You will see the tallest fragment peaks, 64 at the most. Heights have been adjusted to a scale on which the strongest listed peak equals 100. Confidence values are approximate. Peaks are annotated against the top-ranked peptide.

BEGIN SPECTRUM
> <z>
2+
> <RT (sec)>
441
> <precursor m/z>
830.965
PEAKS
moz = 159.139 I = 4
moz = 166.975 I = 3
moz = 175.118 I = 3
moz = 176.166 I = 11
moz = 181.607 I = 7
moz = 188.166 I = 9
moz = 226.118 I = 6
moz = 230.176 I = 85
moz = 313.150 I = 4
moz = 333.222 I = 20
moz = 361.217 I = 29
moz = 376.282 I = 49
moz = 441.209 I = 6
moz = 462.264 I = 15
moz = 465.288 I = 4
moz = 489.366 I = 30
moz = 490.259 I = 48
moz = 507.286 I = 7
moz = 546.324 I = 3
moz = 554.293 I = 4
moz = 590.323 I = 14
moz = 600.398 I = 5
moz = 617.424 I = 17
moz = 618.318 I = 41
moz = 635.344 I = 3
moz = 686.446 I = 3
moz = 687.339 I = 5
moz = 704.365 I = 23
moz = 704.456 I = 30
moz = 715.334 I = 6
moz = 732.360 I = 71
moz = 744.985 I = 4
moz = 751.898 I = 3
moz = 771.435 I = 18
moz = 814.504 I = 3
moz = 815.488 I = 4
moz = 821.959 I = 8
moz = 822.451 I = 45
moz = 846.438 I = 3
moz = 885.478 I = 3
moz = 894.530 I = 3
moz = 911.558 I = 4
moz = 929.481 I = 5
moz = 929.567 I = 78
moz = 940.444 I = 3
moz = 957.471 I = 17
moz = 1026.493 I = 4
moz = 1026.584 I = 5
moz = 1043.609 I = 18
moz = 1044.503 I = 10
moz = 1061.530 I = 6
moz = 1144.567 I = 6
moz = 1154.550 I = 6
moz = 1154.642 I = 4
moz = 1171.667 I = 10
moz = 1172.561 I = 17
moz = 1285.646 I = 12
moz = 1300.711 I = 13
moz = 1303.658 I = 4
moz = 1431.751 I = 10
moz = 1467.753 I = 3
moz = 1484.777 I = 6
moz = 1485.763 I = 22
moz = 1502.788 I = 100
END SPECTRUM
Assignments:
376.28 y1
489.37 y2
617.42 y3
704.46 y4
929.57 y6
465.29 y6^2+
1043.61 y7
1171.67 y8
1300.71 y9
361.22 b1
490.26 b2
618.32 b3
732.36 b4
957.47 b6
1044.50 b7
1172.56 b8
1285.65 b9
600.40 y3-NH3
686.45 y4-H2O
814.50 y5-H2O
815.49 y5-NH3
911.56 y6-H2O
1026.58 y7-NH3
1154.64 y8-NH3
715.33 b4-NH3
940.44 b6-NH3
1026.49 b7-H2O
1154.55 b8-H2O
333.22 a1
462.26 a2
590.32 a3
704.37 a4
929.48 a6
1144.57 a8
821.96 precursor-H2O^2+
822.45 precursor-NH3^2+
226.12 int PQ
313.15 int PQS
441.21 int PQSQ
554.29 int PQSQL
Interpretation: [TMT6plex]-MEQNPQSQLK[TMT6plex]
Confidence: 99%
Modified residues: a TMT 6/10/11-plex tag on the N-terminus and a TMT 6/10/11-plex tag on K10 | Chemical formula: C65[13C]8H123N17[15N]2O22S | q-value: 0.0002 | Source protein: RNA polymerase sigma factor RpoD (rpoD, P00579) | Location: 1-10 | Order not fixed by the main ion series: P5-Q6

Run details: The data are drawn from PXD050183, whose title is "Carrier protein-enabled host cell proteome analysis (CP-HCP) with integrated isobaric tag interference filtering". This one is from Escherichia coli. The proteins were cleaved with trypsin. Instrument: Orbitrap Fusion (fragmentation by HCD).